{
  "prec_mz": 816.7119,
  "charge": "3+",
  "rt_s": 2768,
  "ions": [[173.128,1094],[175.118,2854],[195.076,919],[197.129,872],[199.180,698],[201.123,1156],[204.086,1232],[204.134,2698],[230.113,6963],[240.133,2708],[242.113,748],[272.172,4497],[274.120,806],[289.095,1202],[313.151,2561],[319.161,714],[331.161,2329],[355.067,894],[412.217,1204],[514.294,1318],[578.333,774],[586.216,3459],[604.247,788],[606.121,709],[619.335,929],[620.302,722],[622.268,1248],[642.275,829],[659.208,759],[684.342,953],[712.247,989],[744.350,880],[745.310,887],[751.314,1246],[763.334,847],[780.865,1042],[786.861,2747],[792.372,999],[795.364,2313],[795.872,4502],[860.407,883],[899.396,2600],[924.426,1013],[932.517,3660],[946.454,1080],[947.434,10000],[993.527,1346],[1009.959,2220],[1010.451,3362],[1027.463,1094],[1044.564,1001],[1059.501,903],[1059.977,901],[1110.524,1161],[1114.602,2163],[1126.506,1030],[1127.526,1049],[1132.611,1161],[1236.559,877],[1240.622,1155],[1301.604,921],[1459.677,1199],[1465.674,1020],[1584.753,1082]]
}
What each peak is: y2 = 204.134, b2 = 230.113, b3-H2O = 313.151, y3 = 319.161, b3 = 331.161, b4-H2O = 412.217, y10++ = 620.302, y12++ = 684.342, y6-NH3 = 745.310, y14++ = 792.372, y7 = 899.396, y17++ = 1009.959, y8-NH3 = 1010.451, y8 = 1027.463, y18++ = 1059.501, y9 = 1126.506, y13-NH3 = 1465.674
Matches: {"TQTVC[+71.0371]NFTDGALVQHQEWDGK": "secure, 99%"}
Formula: C105H158N30O36S | Theoretical neutral mass: 2447.1176 Da | Mass error: -1.5 ppm | Bonds covered: 11 of 20 | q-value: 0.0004 | Precursor neutral mass: 2447.114 Da

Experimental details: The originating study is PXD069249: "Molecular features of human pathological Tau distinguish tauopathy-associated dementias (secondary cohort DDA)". The specimen is from Homo sapiens. Recorded for this sample: material: brain tissue, Brodmann area 39; extract: sarkosyl-insoluble fraction; clinical group: progressive supranuclear palsy. The protease here was trypsin. Recorded with HCD fragmentation (instrument: Q Exactive HF).